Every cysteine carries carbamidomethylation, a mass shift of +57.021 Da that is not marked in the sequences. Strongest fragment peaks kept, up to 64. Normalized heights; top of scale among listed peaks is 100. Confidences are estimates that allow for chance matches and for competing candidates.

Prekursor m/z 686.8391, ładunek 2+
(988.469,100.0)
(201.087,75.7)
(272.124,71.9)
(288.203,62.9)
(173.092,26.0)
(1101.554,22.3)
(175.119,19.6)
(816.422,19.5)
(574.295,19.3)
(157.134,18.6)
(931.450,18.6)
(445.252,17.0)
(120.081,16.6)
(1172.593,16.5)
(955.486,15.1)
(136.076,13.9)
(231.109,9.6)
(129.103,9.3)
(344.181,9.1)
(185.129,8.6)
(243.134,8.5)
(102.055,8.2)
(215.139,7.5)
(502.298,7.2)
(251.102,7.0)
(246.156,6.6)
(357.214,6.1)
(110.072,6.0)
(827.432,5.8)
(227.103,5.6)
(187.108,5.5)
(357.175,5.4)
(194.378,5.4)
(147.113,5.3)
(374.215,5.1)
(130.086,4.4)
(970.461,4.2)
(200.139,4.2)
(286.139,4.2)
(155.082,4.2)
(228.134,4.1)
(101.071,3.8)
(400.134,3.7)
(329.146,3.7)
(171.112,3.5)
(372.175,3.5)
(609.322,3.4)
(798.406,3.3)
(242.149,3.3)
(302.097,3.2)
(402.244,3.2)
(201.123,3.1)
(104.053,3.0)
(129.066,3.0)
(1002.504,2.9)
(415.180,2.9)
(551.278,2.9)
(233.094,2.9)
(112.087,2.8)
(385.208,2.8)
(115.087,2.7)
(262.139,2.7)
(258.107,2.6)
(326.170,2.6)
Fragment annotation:
y1 +R: 175.119
y2 +A: 246.156
y3 +Q: 374.215
y4 +A: 445.252
y5 +E: 574.295
y7 +EL: 816.422
y8 +D: 931.450
y9 +G: 988.469
y10 +L: 1101.554
y10(2+): 551.278
y11 +A: 1172.593
b2 +AE: 201.087
b3 +A: 272.124
b4 +L: 385.208
y7-18: 798.406
y9-18: 970.461
a2: 173.092
a4: 357.214
int AL-28: 157.134
int LG: 171.112
int AL: 185.129
int EL-28: 215.139
int ALG: 242.149
int EL: 243.134
int LGD: 286.139
int GDE: 302.097
int EAQ: 329.146
int ALGD: 357.175
int ELE: 372.175
int LGDE: 415.180
immonium Q: 101.071
immonium E: 102.055
immonium R-17: 112.087
Proposed peptides:
- AEALGDELEAQAR - 99%
Modified residues: none
Bond coverage: 10 of 12
From protein: Coiled-coil domain-containing protein 88B (CCDC88B, A6NC98)
Position in protein: 741-753
Taxon: Homo sapiens
Neutral mass: 1371.664 Da
Stretches of unproven order: A1-E2, E7-L8

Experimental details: Sample source (organism): Homo sapiens. Conditions of this sample: material: saliva; clinical group: healthy; fraction: 6. Digestion was done with trypsin. Which fragmentation method? HCD.